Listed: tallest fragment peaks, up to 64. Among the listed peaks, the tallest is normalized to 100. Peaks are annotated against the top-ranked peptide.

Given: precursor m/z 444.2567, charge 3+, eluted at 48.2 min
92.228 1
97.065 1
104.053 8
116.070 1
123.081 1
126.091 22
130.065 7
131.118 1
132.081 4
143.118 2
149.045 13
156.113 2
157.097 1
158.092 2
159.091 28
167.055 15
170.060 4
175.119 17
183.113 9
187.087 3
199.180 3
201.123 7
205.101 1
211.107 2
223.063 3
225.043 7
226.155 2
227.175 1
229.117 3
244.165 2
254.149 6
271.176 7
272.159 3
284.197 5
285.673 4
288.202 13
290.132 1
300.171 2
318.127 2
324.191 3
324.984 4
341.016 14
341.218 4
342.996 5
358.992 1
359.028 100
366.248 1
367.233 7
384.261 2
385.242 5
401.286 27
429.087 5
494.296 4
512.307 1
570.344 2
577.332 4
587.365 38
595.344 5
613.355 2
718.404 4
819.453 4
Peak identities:
Imm-M	104.053
Imm-K(ac)-NH3	126.091
Imm-K(ac)	143.118
y1-NH3	158.092
Imm-W	159.091
y1	175.119
a2	201.123
b2-H2O	211.107
b2	229.117
y2-NH3	271.176
y4-NH3²⁺	285.673
y2	288.202
b3-H2O	324.191
int. LK[Acetyl]T-H2O	367.233
y3-NH3	384.261
int. LK[Acetyl]T	385.242
y3	401.286
b4-H2O	494.296
b4	512.307
y4-NH3	570.344
y4	587.365
b5-H2O	595.344
b5	613.355
y5	718.404
y6	819.453
Best match: EVLK[Acetyl]TMWLLR (good, 90%)
Modified residues: acetylation on K4 | Chemical formula: C62H103N15O15S | Monoisotopic mass: 1329.7479 Da | Mass error: +0.3 ppm | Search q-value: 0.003 | Taxon: Gallus gallus

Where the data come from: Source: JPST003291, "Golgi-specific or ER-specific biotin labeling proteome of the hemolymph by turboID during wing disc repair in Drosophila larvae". Taxonomy: Drosophila melanogaster. Experimental condition: material: larval hemolymph; genotype: fat body Mgat2-V5-TurboID (Golgi-targeted); treatment: wing disc ablation. Proteolysis: trypsin. Fragment spectra were generated by HCD and measured on Q Exactive.